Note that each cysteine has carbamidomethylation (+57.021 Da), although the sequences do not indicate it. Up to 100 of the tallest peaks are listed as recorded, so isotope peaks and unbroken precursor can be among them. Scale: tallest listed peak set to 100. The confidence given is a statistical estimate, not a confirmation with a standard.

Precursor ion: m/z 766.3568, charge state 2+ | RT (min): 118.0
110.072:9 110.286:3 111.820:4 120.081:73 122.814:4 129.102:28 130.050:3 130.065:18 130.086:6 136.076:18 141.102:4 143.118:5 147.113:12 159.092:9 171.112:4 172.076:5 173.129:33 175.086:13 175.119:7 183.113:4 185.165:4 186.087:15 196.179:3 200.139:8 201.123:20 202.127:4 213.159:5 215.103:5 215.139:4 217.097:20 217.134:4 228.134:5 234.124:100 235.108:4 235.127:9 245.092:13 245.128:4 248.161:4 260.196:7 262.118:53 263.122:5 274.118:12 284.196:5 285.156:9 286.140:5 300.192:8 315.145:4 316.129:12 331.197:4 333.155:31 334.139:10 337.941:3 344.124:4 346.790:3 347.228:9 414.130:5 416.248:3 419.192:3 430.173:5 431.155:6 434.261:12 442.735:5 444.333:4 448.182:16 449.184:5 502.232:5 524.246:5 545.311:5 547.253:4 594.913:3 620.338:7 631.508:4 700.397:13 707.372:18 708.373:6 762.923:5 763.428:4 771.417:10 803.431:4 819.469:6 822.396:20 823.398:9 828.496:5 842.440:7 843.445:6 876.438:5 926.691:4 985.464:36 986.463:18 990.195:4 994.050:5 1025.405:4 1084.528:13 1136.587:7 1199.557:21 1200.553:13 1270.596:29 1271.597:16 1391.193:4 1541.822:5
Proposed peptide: NFADVYDSWSSIK
ID confidence: 99%
Modifications: none
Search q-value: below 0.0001
Protein's organism: Dicentrarchus labrax
Measured neutral mass: 1530.699 Da
Order taken from the database: N1-F2
Labelled peaks:
| m/z | ion |
|---|---|
| 147.113 | y1 |
| 260.196 | y2 |
| 347.228 | y3 |
| 434.261 | y4 |
| 620.338 | y5 |
| 707.372 | y6 |
| 822.396 | y7 |
| 985.464 | y8 |
| 1084.528 | y9 |
| 1199.557 | y10 |
| 1270.596 | y11 |
| 262.118 | b2 |
| 333.155 | b3 |
| 448.182 | b4 |
| 547.253 | b5 |
| 129.102 | y1-H2O |
| 130.086 | y1-NH3 |
| 416.248 | y4-H2O |
| 245.092 | b2-NH3 |
| 315.145 | b3-H2O |
| 316.129 | b3-NH3 |
| 430.173 | b4-H2O |
| 431.155 | b4-NH3 |
| 234.124 | a2 |
| 173.129 | int SI-CO |
| 183.113 | int SI-H2O |
| 201.123 | int SI |
| 215.103 | int DV |
| 274.118 | int SW |
| 286.140 | int ADV |
| 334.139 | int FAD |
| 120.081 | F immonium |
| 136.076 | Y immonium |
| 159.092 | W immonium |
| 202.127 | int SI isotope |
| 235.127 | a2 isotope |
| 263.122 | b2 isotope |
| 449.184 | b4 isotope |
| 708.373 | y6 isotope |
| 823.398 | y7 isotope |
| 986.463 | y8 isotope |
| 1200.553 | y10 isotope |
| 1271.597 | y11 isotope |

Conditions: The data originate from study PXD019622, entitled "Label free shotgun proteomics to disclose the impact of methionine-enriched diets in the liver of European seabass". Sample: Dicentrarchus labrax. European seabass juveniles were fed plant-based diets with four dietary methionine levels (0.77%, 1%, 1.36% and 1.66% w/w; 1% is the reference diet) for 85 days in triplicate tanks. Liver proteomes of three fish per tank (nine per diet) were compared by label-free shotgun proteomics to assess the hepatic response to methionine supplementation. Experimental condition: material: liver; time: 85 days of feeding. For digestion, trypsin was used. Instrument for these spectra: Q Exactive.